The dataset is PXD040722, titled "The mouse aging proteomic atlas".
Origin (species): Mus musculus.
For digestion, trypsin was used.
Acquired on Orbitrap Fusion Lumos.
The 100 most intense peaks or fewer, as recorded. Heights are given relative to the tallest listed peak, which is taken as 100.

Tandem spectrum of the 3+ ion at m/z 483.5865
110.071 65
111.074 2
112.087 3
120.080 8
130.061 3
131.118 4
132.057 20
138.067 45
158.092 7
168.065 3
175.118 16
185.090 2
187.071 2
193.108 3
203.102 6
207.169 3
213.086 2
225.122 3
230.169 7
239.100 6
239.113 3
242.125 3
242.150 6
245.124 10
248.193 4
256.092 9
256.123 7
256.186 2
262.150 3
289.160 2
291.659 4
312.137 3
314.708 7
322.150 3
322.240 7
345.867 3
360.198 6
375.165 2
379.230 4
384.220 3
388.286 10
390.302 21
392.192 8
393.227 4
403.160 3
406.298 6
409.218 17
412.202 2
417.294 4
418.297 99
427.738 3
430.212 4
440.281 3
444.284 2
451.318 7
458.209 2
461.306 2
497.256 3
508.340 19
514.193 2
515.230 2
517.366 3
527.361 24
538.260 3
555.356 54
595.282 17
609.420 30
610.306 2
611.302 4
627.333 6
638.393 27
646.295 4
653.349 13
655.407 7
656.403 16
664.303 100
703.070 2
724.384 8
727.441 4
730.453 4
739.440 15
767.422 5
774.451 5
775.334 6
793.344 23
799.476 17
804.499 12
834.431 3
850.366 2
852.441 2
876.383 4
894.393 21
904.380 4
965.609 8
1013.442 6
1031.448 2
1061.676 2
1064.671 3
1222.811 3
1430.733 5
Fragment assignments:
* 175.118 = y1 +R
* 262.150 = y2 +S
* 409.218 = y3 +F
* 538.260 = y4 +E
* 595.282 = y5 +G
* 664.303 = y6 +S[Dehydrated]
* 793.344 = y7 +E
* 894.393 = y8 +T
* 1031.448 = y9 +H
* 418.297 = b1 +[TMTpro]-L
* 555.356 = b2 +H
* 656.403 = b3 +T
* 393.227 = b4²⁺ +E
* 427.738 = b5²⁺ +S[Dehydrated]
* 158.092 = y1-NH3
* 245.124 = y2-NH3
* 392.192 = y3-NH3
* 646.295 = y6-H2O
* 775.334 = y7-H2O
* 876.383 = y8-H2O
* 1013.442 = y9-H2O
* 638.393 = b3-H2O
* 384.220 = b4-H2O²⁺
* 390.302 = a1
* 527.361 = a2
* 187.071 = GE internal
* 239.113 = HT internal
* 256.092 = ES[Dehydrated]G internal
* 403.160 = S[Dehydrated]GEF internal
* 110.071 = H immonium
* 112.087 = R-NH3 immonium
* 120.080 = F immonium
* 111.074 = H immonium M+1
Possible peptides:
* [TMTpro]-LHTES[Dehydrated]GEFSR (confidence 90%)
Modified residues: a TMTpro tag on the N-terminus and dehydration on S5 | Calculated mass: 1447.7380 Da | Cleavages seen: 9 of 9 | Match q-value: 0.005 | From protein: Myosin-4 (Myh4, Q5SX39) | Protein positions: 1284-1293 | Precursor neutral mass: 1447.738 Da